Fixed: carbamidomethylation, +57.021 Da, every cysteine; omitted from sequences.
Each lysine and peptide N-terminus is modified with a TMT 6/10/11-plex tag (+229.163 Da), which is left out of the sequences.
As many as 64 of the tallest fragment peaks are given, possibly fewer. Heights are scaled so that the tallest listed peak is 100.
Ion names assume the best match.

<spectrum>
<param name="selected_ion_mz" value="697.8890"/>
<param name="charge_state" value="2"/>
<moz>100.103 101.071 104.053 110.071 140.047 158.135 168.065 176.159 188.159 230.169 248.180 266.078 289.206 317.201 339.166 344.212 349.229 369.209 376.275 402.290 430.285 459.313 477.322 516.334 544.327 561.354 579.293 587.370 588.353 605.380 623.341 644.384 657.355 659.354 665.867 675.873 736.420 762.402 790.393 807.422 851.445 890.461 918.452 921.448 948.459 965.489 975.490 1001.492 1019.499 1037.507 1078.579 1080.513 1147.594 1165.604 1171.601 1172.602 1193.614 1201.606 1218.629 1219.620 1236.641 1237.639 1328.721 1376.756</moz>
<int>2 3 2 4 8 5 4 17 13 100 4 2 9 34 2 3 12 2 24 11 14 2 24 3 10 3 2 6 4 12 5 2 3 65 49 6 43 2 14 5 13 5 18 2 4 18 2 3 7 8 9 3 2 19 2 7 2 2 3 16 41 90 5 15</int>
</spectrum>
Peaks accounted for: 376.28 -> y1 +K; 477.32 -> y2 +T; 605.38 -> y3 +Q; 736.42 -> y4 +M; 851.45 -> y5 +D; 965.49 -> y6 +N; 1078.58 -> y7 +I; 317.20 -> b1 +S; 430.29 -> b2 +I; 544.33 -> b3 +N; 659.35 -> b4 +D; 790.39 -> b5 +M; 918.45 -> b6 +Q; 1019.50 -> b7 +T; 459.31 -> y2-H2O; 587.37 -> y3-H2O; 588.35 -> y3-NH3; 948.46 -> y6-NH3; 1001.49 -> b7-H2O; 289.21 -> a1; 402.29 -> a2; 516.33 -> a3; 762.40 -> a5; 890.46 -> a6; 101.07 -> immonium Q; 104.05 -> immonium M; 230.17 -> intact tag
Potential peptides: {"SINDMQTK": "very high"}
Modified residues: only the fixed ones; Mass error: -0.5 ppm; Explained intensity: 55%; Bond coverage: 7 of 7; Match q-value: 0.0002

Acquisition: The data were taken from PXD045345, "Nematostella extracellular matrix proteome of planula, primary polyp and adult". The sample was sourced from Nematostella vectensis. Experimental condition: material: decellularized mesoglea (extracellular matrix). Proteolysis was carried out with trypsin. The experiment used Q Exactive as its mass spectrometer.